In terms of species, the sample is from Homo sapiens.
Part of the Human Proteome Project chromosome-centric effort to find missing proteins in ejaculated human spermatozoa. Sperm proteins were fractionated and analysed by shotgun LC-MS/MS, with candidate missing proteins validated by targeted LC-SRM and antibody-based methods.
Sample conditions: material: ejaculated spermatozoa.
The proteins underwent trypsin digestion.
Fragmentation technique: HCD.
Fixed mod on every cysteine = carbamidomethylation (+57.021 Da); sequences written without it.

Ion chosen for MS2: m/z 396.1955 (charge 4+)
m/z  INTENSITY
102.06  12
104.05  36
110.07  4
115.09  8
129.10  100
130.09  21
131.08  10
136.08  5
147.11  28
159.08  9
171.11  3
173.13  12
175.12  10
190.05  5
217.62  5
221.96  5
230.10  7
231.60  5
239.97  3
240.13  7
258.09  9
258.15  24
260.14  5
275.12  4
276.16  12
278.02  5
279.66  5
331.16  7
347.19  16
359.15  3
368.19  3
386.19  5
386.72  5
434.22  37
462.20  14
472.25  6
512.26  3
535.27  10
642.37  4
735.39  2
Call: MKSDPCKSLTSAEK - 0.99
Modified residues: only the fixed ones
Precursor error: -0.6 ppm
Bond coverage: 9 of 13
Protein: A-kinase anchor protein 4 (AKAP4, Q5JQC9)
Matched peaks:
- y1 +K, 147.11
- y2 +E, 276.16
- y3 +A, 347.19
- y4 +S, 434.22
- y4++, 217.62
- y5 +T, 535.27
- y7 +SL, 735.39
- y9++ +CK, 512.26
- b2 +MK, 260.14
- b4 +SD, 462.20
- b4++, 231.60
- y1-H2O, 129.10
- y1-NH3, 130.09
- y2-H2O, 258.15
- SA-CO internal, 131.08
- SA internal, 159.08
- PC-CO internal, 230.10
- PC internal, 258.09
- KSD internal, 331.16
- PCK internal, 386.19
- Imm-E, 102.06
- Imm-M, 104.05